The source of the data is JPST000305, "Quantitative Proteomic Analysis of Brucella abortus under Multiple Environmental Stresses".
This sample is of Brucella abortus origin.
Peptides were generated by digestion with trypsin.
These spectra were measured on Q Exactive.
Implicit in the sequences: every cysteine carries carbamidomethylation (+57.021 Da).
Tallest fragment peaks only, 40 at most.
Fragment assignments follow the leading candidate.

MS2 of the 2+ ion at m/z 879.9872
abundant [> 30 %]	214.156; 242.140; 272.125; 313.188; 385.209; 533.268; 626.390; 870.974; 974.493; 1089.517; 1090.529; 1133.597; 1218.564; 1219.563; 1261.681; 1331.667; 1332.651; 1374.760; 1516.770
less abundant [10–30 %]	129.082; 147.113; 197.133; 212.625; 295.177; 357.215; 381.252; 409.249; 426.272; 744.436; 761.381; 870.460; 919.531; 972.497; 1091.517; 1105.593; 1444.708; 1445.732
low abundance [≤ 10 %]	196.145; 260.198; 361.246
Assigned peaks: y1 (147.113), y2 (260.198), b3 (272.125), a4 (357.215), y3 (361.246), b4 (385.209), y6 (626.390), prec-H2O++ (870.974), y13 (1261.681), y14 (1374.760)
Peptide candidates:
1. EAALIGADVVTAPPATLK, carrying a sodium ion in place of a proton (+21.982 Da) at an undetermined site	weak, 40%